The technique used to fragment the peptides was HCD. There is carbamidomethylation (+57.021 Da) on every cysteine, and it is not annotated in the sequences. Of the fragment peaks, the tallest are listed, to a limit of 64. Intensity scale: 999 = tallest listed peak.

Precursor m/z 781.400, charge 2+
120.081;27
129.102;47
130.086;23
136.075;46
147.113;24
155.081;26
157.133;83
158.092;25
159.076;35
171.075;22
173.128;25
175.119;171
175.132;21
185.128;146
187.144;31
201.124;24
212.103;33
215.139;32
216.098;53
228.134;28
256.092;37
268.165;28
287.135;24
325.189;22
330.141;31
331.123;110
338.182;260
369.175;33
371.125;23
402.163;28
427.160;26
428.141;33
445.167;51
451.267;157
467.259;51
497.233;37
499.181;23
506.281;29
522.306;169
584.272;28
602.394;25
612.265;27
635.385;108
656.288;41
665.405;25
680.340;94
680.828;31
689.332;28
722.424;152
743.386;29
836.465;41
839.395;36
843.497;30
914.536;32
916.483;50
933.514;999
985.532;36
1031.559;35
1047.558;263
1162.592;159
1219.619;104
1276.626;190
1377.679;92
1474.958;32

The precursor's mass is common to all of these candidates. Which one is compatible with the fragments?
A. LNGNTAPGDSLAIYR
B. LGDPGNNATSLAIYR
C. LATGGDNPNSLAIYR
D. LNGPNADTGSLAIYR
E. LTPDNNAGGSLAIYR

C, peptide LATGGDNPNSLAIYR. A count of matched b and y ions gives 7 for A, 6 for B, 16 for C, 7 for D and 8 for E.

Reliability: very strong, 99%
Peak identities:
y1: 175.119
y2: 338.182
y3: 451.267
y4: 522.306
y5: 635.385
y6: 722.424
y7: 836.465
y8: 933.514
y8++: 467.259
y9: 1047.558
y10: 1162.592
y11: 1219.619
y12: 1276.626
y13: 1377.679
y13++: 689.332
b2: 185.128
y1-NH3: 158.092
y8-NH3: 916.483
y13-H2O++: 680.340
y13-NH3++: 680.828
b3-H2O: 268.165
b4-H2O: 325.189
b6-H2O: 497.233
b7-NH3: 612.265
a2: 157.133
int(TG): 159.076
int(SL-CO): 173.128
int(SL): 201.124
int(NP): 212.103
int(TGG): 216.098
int(ATGG): 287.135
int(TGGD): 331.123
immonium Y: 136.075